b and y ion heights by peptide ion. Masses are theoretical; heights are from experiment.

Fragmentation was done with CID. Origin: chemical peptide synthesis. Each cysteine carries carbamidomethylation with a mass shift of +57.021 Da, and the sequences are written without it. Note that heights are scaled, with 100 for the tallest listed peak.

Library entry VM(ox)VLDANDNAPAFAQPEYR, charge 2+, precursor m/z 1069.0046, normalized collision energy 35
-----
338.182 : 9 [y2]
346.180 : 2 [b3]
459.264 : 2 [b4]
467.225 : 1 [y3]
564.278 : 73 [y4]
574.291 : 3 [b5]
575.288 : 1 [y10^2]
632.309 : 1 [y11^2]
645.328 : 3 [b6]
692.336 : 33 [y5]
759.371 : 3 [b7]
763.373 : 34 [y6]
782.363 : 1 [y14^2]
874.398 : 5 [b8]
896.418 : 1 [y16^2]
910.442 : 21 [y7]
945.953 : 3 [y17^2]
981.479 : 3 [y8]
988.440 : 6 [b9]
1019.470 : 1 [y18^2]
1059.478 : 13 [b10]
1078.532 : 100 [y9]
1149.569 : 16 [y10]
1156.530 : 1 [b11]
1227.567 : 6 [b12]
1263.612 : 11 [y11]
1374.636 : 10 [b13]
1378.639 : 9 [y12]
1445.673 : 12 [b14]
1492.682 : 10 [y13]
1563.719 : 7 [y14]
1573.732 : 30 [b15]
1670.784 : 1 [b16]
1678.746 : 8 [y15]
1791.830 : 2 [y16]
1799.827 : 1 [b17]
1890.898 : 1 [y17]
1962.890 : 2 [b18]
-----

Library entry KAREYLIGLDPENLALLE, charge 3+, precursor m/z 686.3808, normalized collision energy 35
-----
200.139 : 1 [b2]
243.145 : 1 [b4^2]
261.145 : 6 [y2]
324.677 : 1 [b5^2]
356.240 : 1 [b3]
374.229 : 1 [y3]
381.219 : 1 [b6^2]
437.761 : 1 [b7^2]
445.266 : 1 [y4]
466.272 : 1 [b8^2]
485.283 : 1 [b4]
522.814 : 4 [b9^2]
558.350 : 1 [y5]
580.327 : 3 [b10^2]
628.854 : 1 [b11^2]
648.346 : 1 [b5]
672.393 : 1 [y6]
693.375 : 1 [b12^2]
750.396 : 2 [b13^2]
761.430 : 1 [b6]
801.435 : 1 [y7]
806.938 : 5 [b14^2]
842.457 : 27 [b15^2]
874.515 : 1 [b7]
898.999 : 100 [b16^2]
929.501 : 1 [y16^2]
931.536 : 1 [b8]
955.541 : 42 [b17^2]
1013.515 : 1 [y9]
1044.620 : 1 [b9]
1126.599 : 1 [y10]
1159.647 : 1 [b10]
1183.620 : 1 [y11]
1296.705 : 1 [y12]
1572.852 : 1 [y14]
-----

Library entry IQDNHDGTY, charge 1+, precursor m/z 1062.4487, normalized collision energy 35
-----
340.150 : 1 [y3]
357.177 : 1 [b3]
455.177 : 1 [y4]
471.220 : 2 [b4]
592.236 : 33 [y5]
608.279 : 42 [b5]
706.279 : 50 [y6]
723.306 : 93 [b6]
780.327 : 28 [b7]
821.306 : 39 [y7]
881.375 : 100 [b8]
949.365 : 3 [y8]
-----

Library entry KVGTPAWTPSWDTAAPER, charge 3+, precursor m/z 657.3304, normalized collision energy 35
-----
201.111 : 1 [y3^2]
228.171 : 1 [b2]
236.629 : 1 [y4^2]
242.150 : 1 [b5^2]
285.192 : 2 [b3]
304.162 : 1 [y2]
322.672 : 10 [y6^2]
370.708 : 3 [b7^2]
380.185 : 9 [y7^2]
386.240 : 22 [b4]
401.214 : 69 [y3]
421.232 : 10 [b8^2]
469.758 : 1 [b9^2]
472.251 : 80 [y4]
473.225 : 35 [y8^2]
483.293 : 47 [b5]
513.274 : 8 [b10^2]
516.741 : 1 [y9^2]
543.289 : 48 [y5]
554.330 : 10 [b6]
565.267 : 100 [y10^2]
606.314 : 34 [b11^2]
615.791 : 30 [y11^2]
644.336 : 24 [y6]
663.828 : 2 [b12^2]
708.831 : 5 [y12^2]
714.351 : 37 [b13^2]
740.409 : 55 [b7]
744.349 : 2 [y13^2]
749.870 : 43 [b14^2]
759.363 : 35 [y7]
785.388 : 49 [b15^2]
792.876 : 19 [y14^2]
833.915 : 1 [b16^2]
841.457 : 71 [b8]
843.400 : 9 [y15^2]
898.436 : 3 [b17^2]
921.444 : 1 [y17^2]
938.509 : 1 [b9]
945.442 : 7 [y8]
1025.542 : 10 [b10]
1032.474 : 3 [y9]
1129.527 : 15 [y10]
1211.621 : 1 [b11]
1230.575 : 3 [y11]
1326.648 : 2 [b12]
1416.654 : 1 [y12]
-----

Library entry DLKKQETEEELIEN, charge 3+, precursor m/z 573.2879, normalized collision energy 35
-----
179.110 : 1 [b3^2]
229.118 : 1 [b2]
243.158 : 1 [b4^2]
262.103 : 8 [y2]
307.187 : 1 [b5^2]
357.213 : 1 [b3]
371.708 : 1 [b6^2]
375.187 : 2 [y3]
422.232 : 1 [b7^2]
485.308 : 2 [b4]
486.753 : 8 [b8^2]
488.271 : 1 [y4]
551.275 : 14 [b9^2]
613.367 : 3 [b5]
615.796 : 4 [b10^2]
617.314 : 1 [y5]
672.338 : 21 [b11^2]
681.325 : 1 [y11^2]
728.880 : 73 [b12^2]
742.409 : 1 [b6]
745.373 : 4 [y12^2]
746.357 : 2 [y6]
793.401 : 100 [b13^2]
843.457 : 1 [b7]
875.399 : 1 [y7]
972.500 : 1 [b8]
976.447 : 1 [y8]
1101.542 : 1 [b9]
1105.490 : 1 [y9]
1230.585 : 1 [b10]
1233.548 : 1 [y10]
1361.643 : 1 [y11]
-----

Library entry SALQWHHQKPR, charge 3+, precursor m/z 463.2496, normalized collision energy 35
-----
159.076 : 5 [b2]
175.119 : 2 [y1]
264.666 : 1 [y4^2]
272.160 : 7 [b3]
272.172 : 7 [y2]
333.196 : 10 [y5^2]
362.182 : 5 [b6^2]
400.219 : 5 [b4]
400.267 : 5 [y3]
401.725 : 17 [y6^2]
430.712 : 8 [b7^2]
494.741 : 26 [b8^2]
494.765 : 26 [y7^2]
528.325 : 5 [y4]
558.789 : 36 [b9^2]
558.794 : 36 [y8^2]
586.298 : 3 [b5]
607.315 : 3 [b10^2]
615.336 : 100 [y9^2]
650.855 : 6 [y10^2]
665.384 : 6 [y5]
723.357 : 3 [b6]
802.443 : 1 [y6]
860.416 : 1 [b7]
988.475 : 1 [b8]
988.522 : 1 [y7]
-----

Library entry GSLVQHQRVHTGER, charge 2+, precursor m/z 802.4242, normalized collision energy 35
-----
258.145 : 7 [b3]
304.162 : 2 [y2]
357.213 : 8 [b4]
361.183 : 9 [y3]
453.749 : 3 [b8^2]
462.231 : 27 [y4]
485.272 : 5 [b5]
491.762 : 2 [y8^2]
503.283 : 3 [b9^2]
560.292 : 20 [y9^2]
571.812 : 9 [b10^2]
599.290 : 46 [y5]
622.331 : 36 [b6]
622.336 : 36 [b11^2]
624.321 : 12 [y10^2]
650.847 : 3 [b12^2]
673.855 : 19 [y11^2]
698.358 : 61 [y6]
715.368 : 42 [b13^2]
730.397 : 13 [y12^2]
750.389 : 29 [b7]
854.459 : 8 [y7]
906.490 : 47 [b8]
982.518 : 10 [y8]
1005.559 : 36 [b9]
1119.577 : 4 [y9]
1142.618 : 38 [b10]
1243.665 : 2 [b11]
1247.635 : 1 [y10]
1300.687 : 6 [b12]
1429.729 : 100 [b13]
-----